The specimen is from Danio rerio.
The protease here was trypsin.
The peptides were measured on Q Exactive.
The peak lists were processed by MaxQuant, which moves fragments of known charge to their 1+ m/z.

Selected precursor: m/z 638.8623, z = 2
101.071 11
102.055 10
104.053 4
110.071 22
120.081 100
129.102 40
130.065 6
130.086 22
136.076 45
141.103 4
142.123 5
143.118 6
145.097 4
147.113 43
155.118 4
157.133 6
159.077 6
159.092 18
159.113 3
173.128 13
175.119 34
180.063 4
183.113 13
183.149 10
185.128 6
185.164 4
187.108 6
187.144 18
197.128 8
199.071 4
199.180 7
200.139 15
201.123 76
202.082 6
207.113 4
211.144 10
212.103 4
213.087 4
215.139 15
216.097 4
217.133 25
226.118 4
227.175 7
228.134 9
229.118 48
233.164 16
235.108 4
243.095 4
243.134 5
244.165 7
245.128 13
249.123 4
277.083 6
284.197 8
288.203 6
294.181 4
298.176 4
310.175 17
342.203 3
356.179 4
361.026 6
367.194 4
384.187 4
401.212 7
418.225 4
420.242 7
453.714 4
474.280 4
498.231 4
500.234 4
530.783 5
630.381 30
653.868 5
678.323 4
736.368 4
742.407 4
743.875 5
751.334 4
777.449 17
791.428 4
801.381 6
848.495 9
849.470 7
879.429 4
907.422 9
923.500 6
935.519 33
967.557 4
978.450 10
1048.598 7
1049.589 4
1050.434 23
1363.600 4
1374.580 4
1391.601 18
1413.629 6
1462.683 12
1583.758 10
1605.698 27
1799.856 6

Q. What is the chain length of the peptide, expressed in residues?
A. The peptide is 12 residues long.

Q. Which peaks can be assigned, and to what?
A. 120.081 (Imm-F); 129.102 (y1-H2O); 130.086 (y1-NH3); 147.113 (y1); 201.123 (a2); 229.118 (b2); 298.176 (int(PLS)); 342.203 (b3); 420.242 (y4); 630.381 (y6); 777.449 (y7); 848.495 (y8); 935.519 (y9); 1048.598 (y10)

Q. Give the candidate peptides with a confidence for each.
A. DLLSAFPLSSVK [99%]

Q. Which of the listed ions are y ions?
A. y1, y4, y6, y7, y8, y9 and y10.

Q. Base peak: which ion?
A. That peak, m/z 120.081, is Imm-F: the immonium ion of phenylalanine.

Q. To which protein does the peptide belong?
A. RRP12-like protein (rrp12, Q4KMF4), residues 310 to 321.